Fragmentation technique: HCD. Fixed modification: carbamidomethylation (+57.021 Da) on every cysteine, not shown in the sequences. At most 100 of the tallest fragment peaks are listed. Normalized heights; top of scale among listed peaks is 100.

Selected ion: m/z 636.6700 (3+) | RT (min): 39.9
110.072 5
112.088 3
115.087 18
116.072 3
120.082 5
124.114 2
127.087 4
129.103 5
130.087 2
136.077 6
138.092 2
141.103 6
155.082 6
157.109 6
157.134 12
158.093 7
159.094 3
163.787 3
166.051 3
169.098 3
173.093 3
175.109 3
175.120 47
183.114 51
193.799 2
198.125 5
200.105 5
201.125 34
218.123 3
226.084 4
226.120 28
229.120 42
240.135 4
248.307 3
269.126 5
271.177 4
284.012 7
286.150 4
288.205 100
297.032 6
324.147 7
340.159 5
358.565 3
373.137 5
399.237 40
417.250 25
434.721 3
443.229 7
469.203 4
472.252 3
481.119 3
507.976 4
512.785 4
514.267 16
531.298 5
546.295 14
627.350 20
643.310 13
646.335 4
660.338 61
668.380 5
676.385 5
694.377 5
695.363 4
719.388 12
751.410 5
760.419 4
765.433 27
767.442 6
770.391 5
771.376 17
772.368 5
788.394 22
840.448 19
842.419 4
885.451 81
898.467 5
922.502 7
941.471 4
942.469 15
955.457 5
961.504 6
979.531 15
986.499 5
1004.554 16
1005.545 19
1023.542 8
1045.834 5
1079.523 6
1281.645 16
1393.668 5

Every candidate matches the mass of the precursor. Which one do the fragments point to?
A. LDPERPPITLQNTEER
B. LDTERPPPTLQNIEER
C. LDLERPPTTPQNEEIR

C, namely LDLERPPTTPQNEEIR. Matched ions (b and y): 3 for A, 6 for B and 16 for C.

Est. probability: 99%
What each peak is:
112.088 immonium R-NH3
157.109 y1-H2O
158.093 y1-NH3
175.120 y1
198.125 PQ-CO internal
201.125 a2
226.120 PQ internal
229.120 b2
271.177 y2-NH3
288.205 y2
373.137 NEE internal
399.237 y3-H2O
417.250 y3
434.721 y7-NH3^2+
443.229 y7^2+
514.267 DLER internal
546.295 y4
627.350 b5
643.310 y5-NH3
660.338 y5
719.388 y12^2+
770.391 y6-H2O
771.376 y6-NH3
788.394 y6
840.448 y14^2+
885.451 y7
922.502 b8
986.499 y8
1005.545 b9-H2O
1023.542 b9
1281.645 y11